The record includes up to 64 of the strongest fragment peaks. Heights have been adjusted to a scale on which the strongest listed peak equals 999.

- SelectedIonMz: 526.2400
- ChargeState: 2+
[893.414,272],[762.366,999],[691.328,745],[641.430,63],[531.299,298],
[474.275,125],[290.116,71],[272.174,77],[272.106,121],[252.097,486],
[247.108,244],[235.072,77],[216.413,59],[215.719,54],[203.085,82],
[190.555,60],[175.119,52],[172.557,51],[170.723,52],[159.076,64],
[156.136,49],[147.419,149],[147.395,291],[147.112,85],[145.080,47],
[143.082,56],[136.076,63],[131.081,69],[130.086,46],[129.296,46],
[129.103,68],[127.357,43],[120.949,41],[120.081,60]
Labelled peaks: y(7) = 762.366, y(6) = 691.328, y(5) = 531.299, y(8) = 893.414, y(4) = 474.275, b(3)-18 = 272.106, y(1) = 147.112, int. MA = 203.085, b(3) = 290.116, a(2) = 131.081, y(1)-18 = 129.103, b(2) = 159.076, y(1)-17 = 130.086
Suggested sequence: ASMAC[Carbamidomethyl]GPMVK
Probability: 99%
Modifications: carbamidomethylation on C5
Formula: C42H74N12O13S3
Calculated monoisotopic mass: 1050.4660 Da
Mass error: -0.6 ppm
Matched intensity: 59%
Bonds covered: 6 of 9
Stretches of unproven order: A1-S2, P7-V9

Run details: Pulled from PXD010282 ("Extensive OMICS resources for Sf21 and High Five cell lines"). The study's record names Spodoptera frugiperda and Trichoplusia ni. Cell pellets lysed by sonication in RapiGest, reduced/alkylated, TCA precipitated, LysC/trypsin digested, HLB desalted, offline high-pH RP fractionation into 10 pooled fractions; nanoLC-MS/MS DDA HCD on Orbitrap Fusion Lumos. Conditions of this sample: strain: High Five; material: cells; extract: tryptic peptides, high pH reversed-phase prefractionated; method: MaxQuant Andromeda peak list, HCD FTMS. Protease used: trypsin. The peak lists were processed by MaxQuant, which moves fragments of known charge to their 1+ m/z.